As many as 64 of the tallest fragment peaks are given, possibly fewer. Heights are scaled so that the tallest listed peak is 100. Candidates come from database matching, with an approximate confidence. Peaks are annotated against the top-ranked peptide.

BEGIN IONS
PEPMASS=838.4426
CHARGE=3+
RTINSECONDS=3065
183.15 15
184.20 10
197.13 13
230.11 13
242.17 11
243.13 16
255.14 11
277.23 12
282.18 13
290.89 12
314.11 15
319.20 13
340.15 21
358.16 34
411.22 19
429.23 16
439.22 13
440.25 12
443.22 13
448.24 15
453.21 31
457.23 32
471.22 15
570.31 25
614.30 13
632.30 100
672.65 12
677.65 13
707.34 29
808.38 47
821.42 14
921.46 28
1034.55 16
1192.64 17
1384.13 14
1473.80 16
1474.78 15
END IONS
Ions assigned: 230.11 -> internal-ASA, 243.13 -> b2, 282.18 -> internal-PLA, 319.20 -> y3, 340.15 -> b3-H2O, 358.16 -> b3, 429.23 -> a4, 439.22 -> b4-H2O, 440.25 -> internal-PLASA, 448.24 -> y4, 457.23 -> b4, 471.22 -> internal-PTGGGT, 570.31 -> b5, 632.30 -> y5-H2O, 707.34 -> y6, 808.38 -> y7, 921.46 -> y8, 1034.55 -> y9, 1473.80 -> y14
Potential peptides: {"ELDVLPTGGGTPLASALLTGW(+15.99)ETAK": 0.75}

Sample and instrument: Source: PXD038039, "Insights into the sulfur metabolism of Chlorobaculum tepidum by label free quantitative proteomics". Material from Chlorobaculum tepidum TLS was analysed. Experimental condition: material: extracellular sulfur globules; time: 40 hours post incubation. Protein cleavage by trypsin. For these spectra the fragmentation method was HCD.